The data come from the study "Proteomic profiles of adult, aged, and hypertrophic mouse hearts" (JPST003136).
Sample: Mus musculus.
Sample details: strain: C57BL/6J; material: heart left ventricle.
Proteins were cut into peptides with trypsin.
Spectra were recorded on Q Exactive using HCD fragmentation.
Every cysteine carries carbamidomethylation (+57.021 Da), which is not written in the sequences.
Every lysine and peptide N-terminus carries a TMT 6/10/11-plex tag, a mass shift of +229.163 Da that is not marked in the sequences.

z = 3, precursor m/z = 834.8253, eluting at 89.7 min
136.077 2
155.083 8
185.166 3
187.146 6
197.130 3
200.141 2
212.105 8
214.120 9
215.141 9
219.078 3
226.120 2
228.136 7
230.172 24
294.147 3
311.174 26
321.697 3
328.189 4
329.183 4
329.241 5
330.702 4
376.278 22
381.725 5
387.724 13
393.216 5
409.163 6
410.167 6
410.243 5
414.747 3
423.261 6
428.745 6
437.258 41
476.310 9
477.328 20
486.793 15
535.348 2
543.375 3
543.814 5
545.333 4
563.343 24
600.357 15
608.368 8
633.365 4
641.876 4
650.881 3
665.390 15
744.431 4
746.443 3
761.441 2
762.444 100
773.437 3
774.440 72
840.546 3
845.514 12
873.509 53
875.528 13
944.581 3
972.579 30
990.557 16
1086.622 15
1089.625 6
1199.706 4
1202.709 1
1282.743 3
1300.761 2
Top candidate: VFSPNVVNLTLVDLPGMTK
Certainty: 0.90
Alternatives: none found
Elemental formula: C109[13C]8H194N24[15N]2O31S
Share of listed intensity explained: 78%
Cleavages seen: 17 of 18
From protein: Dynamin-1-like protein (Dnm1l, Q8K1M6)
Species: Mus musculus
Precursor neutral mass: 2501.454 Da
Peak annotations:
762.444,y5
774.440,b5
873.509,b6
972.579,b7
311.174,internal PNV
563.343,b3
230.172,tag ion
376.278,y1
477.328,y2
990.557,y7
665.390,y4
1086.622,b8
875.528,y6
845.514,a6
215.141,internal LT
214.120,internal NV
476.310,b2
212.105,internal PN
608.368,y3
155.083,internal PG
228.136,internal NL
187.146,internal LT-CO
1089.625,y8
410.243,internal PNVV
329.241,b1
381.725,y5(2+)
545.333,b3-H2O
329.183,internal NLT
328.189,internal LVD
1199.706,b9
744.431,y5-H2O
1282.743,b10-H2O
746.443,a5
944.581,a7
197.130,internal LT-H2O
200.141,internal NL-CO
535.348,a3
1300.761,b10
1202.709,y9